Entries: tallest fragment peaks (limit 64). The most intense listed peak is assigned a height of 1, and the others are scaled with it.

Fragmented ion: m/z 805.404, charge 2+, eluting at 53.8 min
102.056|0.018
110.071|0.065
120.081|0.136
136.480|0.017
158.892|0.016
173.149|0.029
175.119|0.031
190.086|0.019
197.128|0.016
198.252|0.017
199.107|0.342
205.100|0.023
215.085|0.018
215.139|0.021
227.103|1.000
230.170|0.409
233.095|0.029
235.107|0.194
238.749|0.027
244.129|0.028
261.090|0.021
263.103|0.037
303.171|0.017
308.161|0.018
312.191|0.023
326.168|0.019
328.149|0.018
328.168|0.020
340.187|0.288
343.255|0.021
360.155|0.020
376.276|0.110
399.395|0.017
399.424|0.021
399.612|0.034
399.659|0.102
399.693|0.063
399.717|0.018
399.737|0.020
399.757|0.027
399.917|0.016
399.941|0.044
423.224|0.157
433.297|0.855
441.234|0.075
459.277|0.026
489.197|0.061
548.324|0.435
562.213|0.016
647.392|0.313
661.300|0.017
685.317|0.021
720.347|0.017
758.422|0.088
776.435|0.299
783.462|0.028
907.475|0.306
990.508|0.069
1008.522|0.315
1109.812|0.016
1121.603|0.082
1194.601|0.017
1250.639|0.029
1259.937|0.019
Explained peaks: {"y1": 376.276, "y2": 433.297, "y3": 548.324, "y4": 647.392, "y5": 776.435, "y6": 907.475, "y7": 1008.522, "y8": 1121.603, "y9": 1250.639, "b2": 263.103, "b3": 360.155, "b4": 489.197, "y5-H2O": 758.422, "y7-H2O": 990.508, "b6-H2O": 685.317, "a2": 235.107, "int(LT-H2O)": 197.128, "int(PE-CO)": 199.107, "int(TM-CO)": 205.100, "int(TM-H2O)": 215.085, "int(LT)": 215.139, "int(PE)": 227.103, "int(TM)": 233.095, "int(ME)": 261.090, "int(PEL)": 340.187, "int(PELT)": 441.234, "Imm-E": 102.056, "Imm-F": 120.081, "tag ion": 230.170}
Interpretation: DFPELTMEVDGK(+229.16)
Reliability: 99%
Chemical formula: C68[13C]4H113N14[15N]O24S
Monoisotopic mass: 1608.7908 Da
Bond coverage: 10 of 11
Source protein: V-type proton ATPase catalytic subunit A (Atp6v1a, A0A1W2Q641)
Location: 336-347
Measured neutral mass: 1608.793 Da

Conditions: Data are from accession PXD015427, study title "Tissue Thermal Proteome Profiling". Biological source: Rattus norvegicus. Cleavage enzyme: trypsin. Fragmentation was carried out by HCD, with Q Exactive as the instrument.